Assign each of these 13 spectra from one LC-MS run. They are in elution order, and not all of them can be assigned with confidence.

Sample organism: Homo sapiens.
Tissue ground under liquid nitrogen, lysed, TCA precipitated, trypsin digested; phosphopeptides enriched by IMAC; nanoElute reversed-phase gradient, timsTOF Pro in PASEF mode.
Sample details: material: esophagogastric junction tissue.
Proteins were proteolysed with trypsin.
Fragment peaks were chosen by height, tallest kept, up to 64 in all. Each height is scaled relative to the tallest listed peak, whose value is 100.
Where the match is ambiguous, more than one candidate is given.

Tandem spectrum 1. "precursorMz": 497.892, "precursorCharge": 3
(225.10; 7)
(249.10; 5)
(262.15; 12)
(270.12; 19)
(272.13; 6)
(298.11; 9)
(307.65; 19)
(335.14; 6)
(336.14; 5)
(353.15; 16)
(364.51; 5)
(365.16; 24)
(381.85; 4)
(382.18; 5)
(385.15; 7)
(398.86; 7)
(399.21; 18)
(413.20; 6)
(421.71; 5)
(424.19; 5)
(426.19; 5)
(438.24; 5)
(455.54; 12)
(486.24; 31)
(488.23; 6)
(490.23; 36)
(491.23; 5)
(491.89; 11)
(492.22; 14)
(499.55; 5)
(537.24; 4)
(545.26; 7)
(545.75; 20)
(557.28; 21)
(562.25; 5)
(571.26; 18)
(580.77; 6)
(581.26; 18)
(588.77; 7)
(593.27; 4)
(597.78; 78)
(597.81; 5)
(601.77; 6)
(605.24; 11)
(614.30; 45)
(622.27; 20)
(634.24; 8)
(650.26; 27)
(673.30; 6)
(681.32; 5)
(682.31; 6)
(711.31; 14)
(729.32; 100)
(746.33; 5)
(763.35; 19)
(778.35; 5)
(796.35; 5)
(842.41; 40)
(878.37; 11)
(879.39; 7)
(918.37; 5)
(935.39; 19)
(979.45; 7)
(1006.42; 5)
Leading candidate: EWSQHIN[Ammonia-loss]GASHSR
Estimated probability: 75%
Marked peaks: 262.15 = y_2, 399.21 = y_3, 486.24 = y_4, 557.28 = y_5, 614.30 = y_6, 307.65 = y_6++, 711.31 = y_7, 545.26 = y_10++, 588.77 = y_11++, 878.37 = b_7, 935.39 = b_8, 1006.42 = b_9, 382.18 = y_3-NH3, 673.30 = y_12-NH3++, 298.11 = b_2-H2O, 385.15 = b_3-H2O, 650.26 = b_5-H2O, 763.35 = b_6-H2O, 918.37 = b_8-NH3, 491.89 = precursor-H2O+++, 492.22 = precursor-NH3+++, 746.33 = precursor++, 335.14 = SQH-H2O internal, 353.15 = SQH internal

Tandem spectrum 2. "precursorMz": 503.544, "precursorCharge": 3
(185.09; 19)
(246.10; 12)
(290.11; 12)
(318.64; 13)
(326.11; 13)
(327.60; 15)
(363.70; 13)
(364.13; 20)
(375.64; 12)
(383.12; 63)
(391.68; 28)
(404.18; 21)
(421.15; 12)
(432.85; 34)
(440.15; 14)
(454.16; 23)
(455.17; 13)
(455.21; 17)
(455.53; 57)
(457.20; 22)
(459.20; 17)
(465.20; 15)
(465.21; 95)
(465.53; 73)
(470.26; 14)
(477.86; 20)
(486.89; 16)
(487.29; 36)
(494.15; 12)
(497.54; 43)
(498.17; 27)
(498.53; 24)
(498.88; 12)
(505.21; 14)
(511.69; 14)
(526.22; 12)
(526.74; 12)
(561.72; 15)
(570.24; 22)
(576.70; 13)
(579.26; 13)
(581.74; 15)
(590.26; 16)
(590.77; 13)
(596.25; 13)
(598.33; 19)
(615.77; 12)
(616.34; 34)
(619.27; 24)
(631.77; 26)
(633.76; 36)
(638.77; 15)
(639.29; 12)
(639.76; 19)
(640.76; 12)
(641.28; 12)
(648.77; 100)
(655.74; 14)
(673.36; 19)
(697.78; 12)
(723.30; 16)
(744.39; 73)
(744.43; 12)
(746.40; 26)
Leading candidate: DPSASPGDAGEQAIR with a calcium ion in place of two protons (+37.947 Da); the site is not settled
Estimated probability: 40%
Marked peaks: 487.29 = y_4, 616.34 = y_5, 673.36 = y_6, 744.39 = y_7, 526.22 = y_10++, 648.77 = y_13++, 432.85 = y_13+++, 470.26 = y_4-NH3, 598.33 = y_5-H2O, 363.70 = y_7-H2O++, 596.25 = y_12-H2O++, 639.76 = y_13-H2O++, 185.09 = a_2, 497.54 = precursor-H2O+++, 246.10 = SAS internal

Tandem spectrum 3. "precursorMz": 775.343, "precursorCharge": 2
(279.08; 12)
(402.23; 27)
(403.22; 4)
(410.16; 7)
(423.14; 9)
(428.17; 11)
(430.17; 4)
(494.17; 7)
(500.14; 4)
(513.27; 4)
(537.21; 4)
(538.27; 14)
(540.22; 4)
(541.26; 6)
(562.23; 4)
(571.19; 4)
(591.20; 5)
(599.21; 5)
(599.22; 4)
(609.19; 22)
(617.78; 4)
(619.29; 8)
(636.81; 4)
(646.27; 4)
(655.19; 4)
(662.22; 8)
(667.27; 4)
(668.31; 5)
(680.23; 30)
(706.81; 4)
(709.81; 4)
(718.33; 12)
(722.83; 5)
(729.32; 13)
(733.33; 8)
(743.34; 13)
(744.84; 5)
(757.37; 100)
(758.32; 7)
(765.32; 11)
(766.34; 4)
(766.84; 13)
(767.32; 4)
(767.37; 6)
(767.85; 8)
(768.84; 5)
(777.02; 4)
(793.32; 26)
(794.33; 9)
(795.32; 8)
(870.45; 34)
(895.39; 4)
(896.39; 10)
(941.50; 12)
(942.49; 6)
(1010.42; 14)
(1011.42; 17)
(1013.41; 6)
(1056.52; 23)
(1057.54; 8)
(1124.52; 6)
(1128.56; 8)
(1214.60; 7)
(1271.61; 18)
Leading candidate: M[Oxidation]MGSADALPEEPSAK
Estimated probability: 60%
Other contenders: MM[Oxidation]GSADALPEEPSAK (confidence 40%)
Too few site-determining ions to place the modification firmly.
Marked peaks, taking the likeliest candidate: 402.23 = y_4, 757.37 = y_7, 870.45 = y_8, 941.50 = y_9, 1056.52 = y_10, 1214.60 = y_12, 1271.61 = y_13, 279.08 = b_2, 423.14 = b_4, 494.17 = b_5, 609.19 = b_6, 680.23 = b_7, 793.32 = b_8, 430.17 = b_5-CH4SO, 662.22 = b_7-H2O, 729.32 = b_8-CH4SO, 765.32 = a_8, 743.34 = precursor-CH4SO++, 766.34 = precursor-H2O++, 766.84 = precursor-NH3++

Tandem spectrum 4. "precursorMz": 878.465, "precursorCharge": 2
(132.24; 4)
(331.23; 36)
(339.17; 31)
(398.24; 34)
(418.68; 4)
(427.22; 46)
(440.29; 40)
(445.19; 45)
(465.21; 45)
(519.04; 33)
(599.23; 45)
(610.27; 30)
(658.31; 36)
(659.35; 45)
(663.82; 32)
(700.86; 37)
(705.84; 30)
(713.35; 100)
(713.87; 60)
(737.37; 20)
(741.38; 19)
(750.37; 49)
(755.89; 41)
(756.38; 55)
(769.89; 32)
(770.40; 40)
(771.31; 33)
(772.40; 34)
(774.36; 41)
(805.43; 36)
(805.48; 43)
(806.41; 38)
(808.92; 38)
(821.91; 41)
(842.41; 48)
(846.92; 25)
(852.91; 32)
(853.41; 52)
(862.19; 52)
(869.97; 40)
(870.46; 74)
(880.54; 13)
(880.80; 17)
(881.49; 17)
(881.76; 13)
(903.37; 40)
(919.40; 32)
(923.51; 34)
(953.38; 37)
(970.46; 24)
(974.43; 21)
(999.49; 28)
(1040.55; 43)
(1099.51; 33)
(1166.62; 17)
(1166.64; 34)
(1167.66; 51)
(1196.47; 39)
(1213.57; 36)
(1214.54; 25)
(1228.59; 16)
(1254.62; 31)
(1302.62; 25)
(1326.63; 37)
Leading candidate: [Delta:H(2)C(2)]-LGETYKDHENIVIAK
Estimated probability: 60%
Marked peaks: 331.23 = y_3, 1166.64 = y_10, 808.92 = y_14++, 427.22 = b_4, 970.46 = b_8, 1099.51 = b_9, 1213.57 = b_10, 1326.63 = b_11, 663.82 = b_11++, 713.35 = b_12++, 769.89 = b_13++, 869.97 = precursor-NH3++

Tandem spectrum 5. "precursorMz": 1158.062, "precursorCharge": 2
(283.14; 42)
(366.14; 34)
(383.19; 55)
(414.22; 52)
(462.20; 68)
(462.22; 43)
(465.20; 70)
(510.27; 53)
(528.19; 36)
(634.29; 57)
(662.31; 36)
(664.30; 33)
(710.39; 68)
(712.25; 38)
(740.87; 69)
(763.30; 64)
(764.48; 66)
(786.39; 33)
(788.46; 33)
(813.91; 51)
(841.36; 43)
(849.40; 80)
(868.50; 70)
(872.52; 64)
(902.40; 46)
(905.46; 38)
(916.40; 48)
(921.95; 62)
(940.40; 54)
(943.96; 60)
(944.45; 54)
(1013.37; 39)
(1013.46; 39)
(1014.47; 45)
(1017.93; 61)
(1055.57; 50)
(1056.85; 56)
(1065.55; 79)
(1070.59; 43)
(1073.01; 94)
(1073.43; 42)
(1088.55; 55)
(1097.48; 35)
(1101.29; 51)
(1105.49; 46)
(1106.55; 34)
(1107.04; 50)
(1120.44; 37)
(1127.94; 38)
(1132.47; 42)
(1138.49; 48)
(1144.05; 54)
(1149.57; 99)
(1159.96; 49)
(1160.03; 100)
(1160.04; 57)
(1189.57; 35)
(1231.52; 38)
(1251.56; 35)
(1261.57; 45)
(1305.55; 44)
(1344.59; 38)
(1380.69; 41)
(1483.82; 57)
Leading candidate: none found

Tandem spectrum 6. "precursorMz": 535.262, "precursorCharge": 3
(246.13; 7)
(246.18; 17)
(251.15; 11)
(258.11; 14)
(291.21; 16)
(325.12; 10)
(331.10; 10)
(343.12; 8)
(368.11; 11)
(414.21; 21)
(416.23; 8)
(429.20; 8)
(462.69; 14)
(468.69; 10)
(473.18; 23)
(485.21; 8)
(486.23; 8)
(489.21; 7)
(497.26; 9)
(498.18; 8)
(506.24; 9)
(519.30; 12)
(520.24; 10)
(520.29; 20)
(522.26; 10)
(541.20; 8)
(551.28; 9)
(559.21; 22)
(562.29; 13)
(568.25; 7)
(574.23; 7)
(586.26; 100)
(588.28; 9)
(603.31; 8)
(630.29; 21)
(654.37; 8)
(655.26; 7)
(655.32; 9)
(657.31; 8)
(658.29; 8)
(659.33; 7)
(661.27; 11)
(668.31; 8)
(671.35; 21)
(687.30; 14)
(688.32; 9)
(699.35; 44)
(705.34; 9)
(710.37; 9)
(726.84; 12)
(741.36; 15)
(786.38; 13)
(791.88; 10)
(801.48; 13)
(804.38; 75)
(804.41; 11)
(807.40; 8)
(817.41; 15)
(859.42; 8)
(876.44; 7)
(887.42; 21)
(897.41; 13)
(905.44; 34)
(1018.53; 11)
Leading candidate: LHYGDLTDS[Dehydrated]TC[Carbamidomethyl]LVK
Estimated probability: 35%
Other contenders: LHYGDLTDST[Dehydrated]C[Carbamidomethyl]LVK (confidence 30%); LHYGDLTD[Dehydrated]STC[Carbamidomethyl]LVK (confidence 20%)
Too few site-determining ions to place the modification firmly.
Marked peaks, taking the likeliest candidate: 246.18 = y_2, 519.30 = y_4, 804.38 = y_7, 905.44 = y_8, 1018.53 = y_9, 251.15 = b_2, 414.21 = b_3, 586.26 = b_5, 699.35 = b_6, 603.31 = y_5-NH3, 671.35 = y_6-H2O, 786.38 = y_7-H2O, 887.42 = y_8-H2O, 668.31 = y_12-H2O++, 568.25 = b_5-H2O, 897.41 = b_8-H2O, 331.10 = S[Dehydrated]TC[Carbamidomethyl] internal, 473.18 = HYGD internal

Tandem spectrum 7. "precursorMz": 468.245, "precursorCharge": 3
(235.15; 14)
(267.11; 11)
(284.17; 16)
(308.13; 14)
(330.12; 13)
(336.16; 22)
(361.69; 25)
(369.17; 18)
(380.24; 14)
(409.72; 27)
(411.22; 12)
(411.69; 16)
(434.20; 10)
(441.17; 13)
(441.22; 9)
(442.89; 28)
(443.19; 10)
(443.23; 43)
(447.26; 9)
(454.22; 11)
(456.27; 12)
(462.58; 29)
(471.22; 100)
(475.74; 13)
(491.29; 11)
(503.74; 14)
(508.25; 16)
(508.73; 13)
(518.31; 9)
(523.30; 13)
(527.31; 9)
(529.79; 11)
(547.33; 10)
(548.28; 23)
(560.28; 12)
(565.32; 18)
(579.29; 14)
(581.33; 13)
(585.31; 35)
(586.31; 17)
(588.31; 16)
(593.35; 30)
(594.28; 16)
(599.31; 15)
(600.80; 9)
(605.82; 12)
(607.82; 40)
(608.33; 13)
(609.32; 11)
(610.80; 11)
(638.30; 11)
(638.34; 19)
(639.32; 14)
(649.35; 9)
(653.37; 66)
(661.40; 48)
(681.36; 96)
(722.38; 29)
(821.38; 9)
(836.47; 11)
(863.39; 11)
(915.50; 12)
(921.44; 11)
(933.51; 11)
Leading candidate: M[Oxidation]D[Dehydrated]LLPLHMGLHK
Estimated probability: 75%
Marked peaks: 284.17 = y_2, 585.31 = y_5, 722.38 = y_6, 361.69 = y_6++, 523.30 = y_9++, 471.22 = b_4, 681.36 = b_6, 409.72 = b_7++, 503.74 = b_9++, 560.28 = b_10++, 915.50 = y_8-NH3, 462.58 = precursor-NH3+++

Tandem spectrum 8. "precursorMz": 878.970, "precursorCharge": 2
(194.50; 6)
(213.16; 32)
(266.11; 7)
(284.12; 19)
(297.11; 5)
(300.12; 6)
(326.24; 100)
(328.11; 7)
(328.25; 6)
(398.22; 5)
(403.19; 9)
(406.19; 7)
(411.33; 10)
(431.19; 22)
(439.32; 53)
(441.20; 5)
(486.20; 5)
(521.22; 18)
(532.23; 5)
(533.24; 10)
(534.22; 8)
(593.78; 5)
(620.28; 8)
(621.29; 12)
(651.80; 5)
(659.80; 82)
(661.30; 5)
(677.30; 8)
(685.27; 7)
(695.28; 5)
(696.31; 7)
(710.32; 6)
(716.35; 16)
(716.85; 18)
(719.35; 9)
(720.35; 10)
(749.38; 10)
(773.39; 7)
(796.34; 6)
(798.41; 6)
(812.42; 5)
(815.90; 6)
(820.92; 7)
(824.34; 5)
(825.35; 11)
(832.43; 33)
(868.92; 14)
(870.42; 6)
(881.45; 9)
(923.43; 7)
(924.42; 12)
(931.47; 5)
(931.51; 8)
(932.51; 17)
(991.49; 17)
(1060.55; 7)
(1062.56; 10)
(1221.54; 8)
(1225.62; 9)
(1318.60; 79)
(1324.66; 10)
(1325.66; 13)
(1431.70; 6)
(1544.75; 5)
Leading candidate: VILLPDDIEDESTGLK
Estimated probability: 85%
Calculated monoisotopic mass: 1755.9142 Da
Marked peaks: 749.38 = y_7, 991.49 = y_9, 1221.54 = y_11, 1318.60 = y_12, 659.80 = y_12++, 1431.70 = y_13, 716.35 = y_13++, 1544.75 = y_14, 213.16 = b_2, 326.24 = b_3, 439.32 = b_4, 431.19 = y_8-NH3++, 820.92 = y_15-NH3++, 411.33 = a_4, 441.20 = LPDD internal, 685.27 = PDDIED internal, 716.85 = y_13++ isotope

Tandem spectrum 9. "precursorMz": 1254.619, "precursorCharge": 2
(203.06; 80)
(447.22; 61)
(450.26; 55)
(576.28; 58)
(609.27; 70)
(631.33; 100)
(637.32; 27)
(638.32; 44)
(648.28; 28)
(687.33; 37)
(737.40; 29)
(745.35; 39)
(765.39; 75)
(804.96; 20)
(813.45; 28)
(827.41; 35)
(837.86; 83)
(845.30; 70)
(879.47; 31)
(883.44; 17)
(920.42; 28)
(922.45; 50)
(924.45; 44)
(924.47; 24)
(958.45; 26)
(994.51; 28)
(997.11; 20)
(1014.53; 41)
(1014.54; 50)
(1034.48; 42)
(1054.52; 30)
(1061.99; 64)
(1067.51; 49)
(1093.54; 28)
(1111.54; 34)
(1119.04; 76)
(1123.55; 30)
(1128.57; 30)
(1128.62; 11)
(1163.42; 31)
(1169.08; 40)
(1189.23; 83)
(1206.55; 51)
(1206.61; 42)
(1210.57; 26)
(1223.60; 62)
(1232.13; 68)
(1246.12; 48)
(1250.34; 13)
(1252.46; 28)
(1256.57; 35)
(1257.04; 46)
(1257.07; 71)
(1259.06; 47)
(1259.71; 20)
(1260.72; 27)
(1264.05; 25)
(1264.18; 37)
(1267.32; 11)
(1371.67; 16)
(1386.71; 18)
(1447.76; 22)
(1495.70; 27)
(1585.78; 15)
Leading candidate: AVTLHDQGTAQ[Deamidated]WADLSSQFYLR
Estimated probability: 45%
Other contenders: AVTLHDQGTAQWADLSSQFYLR selected as M+1 (confidence 5%)
Deamidation and a 13C precursor both add about 1 Da.
Marked peaks, taking the likeliest candidate: 813.45 = y_6, 1128.57 = y_9, 1585.78 = y_13, 1119.04 = y_19++, 637.32 = b_6, 765.39 = b_7, 994.51 = b_10, 1123.55 = b_11, 1495.70 = b_14, 883.44 = y_7-NH3, 1111.54 = y_9-NH3, 1210.57 = y_21-NH3++, 737.40 = a_7, 1246.12 = precursor-NH3++

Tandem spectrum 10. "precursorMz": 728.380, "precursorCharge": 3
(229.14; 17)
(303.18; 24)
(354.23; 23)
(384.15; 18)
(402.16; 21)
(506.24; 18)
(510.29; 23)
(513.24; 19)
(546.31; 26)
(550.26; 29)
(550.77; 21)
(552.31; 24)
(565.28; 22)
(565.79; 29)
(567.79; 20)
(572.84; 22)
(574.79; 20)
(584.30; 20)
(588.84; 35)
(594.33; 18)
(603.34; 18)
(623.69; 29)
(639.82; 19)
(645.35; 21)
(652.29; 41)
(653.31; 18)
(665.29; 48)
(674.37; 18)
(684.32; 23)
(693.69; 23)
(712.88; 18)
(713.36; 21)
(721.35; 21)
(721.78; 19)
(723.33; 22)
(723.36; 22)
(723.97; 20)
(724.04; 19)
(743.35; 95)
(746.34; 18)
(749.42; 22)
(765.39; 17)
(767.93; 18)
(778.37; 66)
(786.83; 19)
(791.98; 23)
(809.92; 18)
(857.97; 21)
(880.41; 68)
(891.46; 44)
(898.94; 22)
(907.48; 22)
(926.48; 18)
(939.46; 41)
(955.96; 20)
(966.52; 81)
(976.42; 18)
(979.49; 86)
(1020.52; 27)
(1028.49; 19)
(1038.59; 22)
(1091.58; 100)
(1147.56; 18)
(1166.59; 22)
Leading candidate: IIASHQVLN[Deamidated]GGIVDIFSDQR
Estimated probability: 80%
Marked peaks: 303.18 = y_2, 765.39 = y_6, 880.41 = y_7, 979.49 = y_8, 749.42 = b_7, 1091.58 = b_11, 891.46 = y_16-NH3++, 594.33 = b_12-NH3++

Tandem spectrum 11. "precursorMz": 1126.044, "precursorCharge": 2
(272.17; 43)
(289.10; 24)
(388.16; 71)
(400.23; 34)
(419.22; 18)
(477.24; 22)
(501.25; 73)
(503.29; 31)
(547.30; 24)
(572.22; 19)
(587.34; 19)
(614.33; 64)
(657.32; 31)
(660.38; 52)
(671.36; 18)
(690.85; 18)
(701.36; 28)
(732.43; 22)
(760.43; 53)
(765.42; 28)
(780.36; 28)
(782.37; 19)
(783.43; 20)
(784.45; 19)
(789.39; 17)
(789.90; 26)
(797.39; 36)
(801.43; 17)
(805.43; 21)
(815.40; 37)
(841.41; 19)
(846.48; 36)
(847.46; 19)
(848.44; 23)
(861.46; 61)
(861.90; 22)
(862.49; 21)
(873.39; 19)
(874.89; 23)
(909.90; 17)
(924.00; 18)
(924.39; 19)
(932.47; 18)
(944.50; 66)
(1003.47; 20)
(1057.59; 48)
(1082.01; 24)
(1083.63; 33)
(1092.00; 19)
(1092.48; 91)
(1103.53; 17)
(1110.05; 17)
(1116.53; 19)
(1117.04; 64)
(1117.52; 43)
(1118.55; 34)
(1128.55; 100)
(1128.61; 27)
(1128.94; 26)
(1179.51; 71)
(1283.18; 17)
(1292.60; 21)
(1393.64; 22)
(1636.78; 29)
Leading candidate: C[Carbamidomethyl]QVLLSNPTSGC[Carbamidomethyl]SWLFQPR selected as M+1
Estimated probability: 99%
Calculated monoisotopic mass: 2249.0721 Da
Marked peaks: 272.17 = y_2, 400.23 = y_3, 547.30 = y_4, 660.38 = y_5, 846.48 = y_6, 1636.78 = y_14, 289.10 = b_2, 388.16 = b_3, 501.25 = b_4, 614.33 = b_5, 701.36 = b_6, 815.40 = b_7, 797.39 = b_7-H2O, 1116.53 = precursor-H2O++, 1117.04 = precursor-NH3++

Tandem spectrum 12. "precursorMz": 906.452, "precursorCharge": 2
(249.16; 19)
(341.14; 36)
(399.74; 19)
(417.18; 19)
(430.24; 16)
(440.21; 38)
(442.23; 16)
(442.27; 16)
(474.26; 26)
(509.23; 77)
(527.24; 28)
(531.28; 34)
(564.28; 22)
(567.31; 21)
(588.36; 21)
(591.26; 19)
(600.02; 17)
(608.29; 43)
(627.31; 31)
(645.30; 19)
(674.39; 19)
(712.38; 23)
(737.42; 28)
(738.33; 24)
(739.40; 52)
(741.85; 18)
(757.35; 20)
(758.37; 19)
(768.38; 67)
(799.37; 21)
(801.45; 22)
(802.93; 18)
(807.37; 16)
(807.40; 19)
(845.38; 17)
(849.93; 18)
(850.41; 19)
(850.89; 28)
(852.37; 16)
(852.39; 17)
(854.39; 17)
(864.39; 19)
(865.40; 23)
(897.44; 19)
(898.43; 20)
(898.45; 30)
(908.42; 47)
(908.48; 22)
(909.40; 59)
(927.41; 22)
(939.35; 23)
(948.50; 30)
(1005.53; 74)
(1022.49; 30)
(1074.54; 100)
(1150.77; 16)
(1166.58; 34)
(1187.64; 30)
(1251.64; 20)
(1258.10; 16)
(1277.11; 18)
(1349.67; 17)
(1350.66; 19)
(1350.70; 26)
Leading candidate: IYWTDQGFDVIEVAR
Estimated probability: 99%
Calculated monoisotopic mass: 1810.8890 Da
Marked peaks: 474.26 = y_4, 801.45 = y_7, 948.50 = y_8, 1005.53 = y_9, 567.31 = y_10++, 1349.67 = y_12, 768.38 = y_13++, 564.28 = b_4, 807.37 = b_6, 864.39 = b_7, 249.16 = a_2, 897.44 = precursor-H2O++

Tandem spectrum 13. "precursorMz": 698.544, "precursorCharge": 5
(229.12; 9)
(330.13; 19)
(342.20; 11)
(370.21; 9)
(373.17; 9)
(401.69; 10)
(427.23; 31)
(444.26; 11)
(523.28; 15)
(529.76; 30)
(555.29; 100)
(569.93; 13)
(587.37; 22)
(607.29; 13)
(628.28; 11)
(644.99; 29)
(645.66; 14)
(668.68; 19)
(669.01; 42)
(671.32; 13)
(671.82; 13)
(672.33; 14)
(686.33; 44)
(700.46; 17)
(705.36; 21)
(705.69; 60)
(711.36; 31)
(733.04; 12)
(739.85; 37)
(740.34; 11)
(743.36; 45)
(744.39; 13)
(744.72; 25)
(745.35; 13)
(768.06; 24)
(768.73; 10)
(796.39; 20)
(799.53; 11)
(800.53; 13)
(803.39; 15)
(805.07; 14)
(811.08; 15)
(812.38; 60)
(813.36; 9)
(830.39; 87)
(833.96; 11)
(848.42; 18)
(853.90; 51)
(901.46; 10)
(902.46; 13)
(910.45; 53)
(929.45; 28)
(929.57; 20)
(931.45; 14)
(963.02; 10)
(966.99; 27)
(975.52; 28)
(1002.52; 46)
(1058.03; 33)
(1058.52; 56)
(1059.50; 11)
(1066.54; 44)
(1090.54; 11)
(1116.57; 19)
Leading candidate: unknown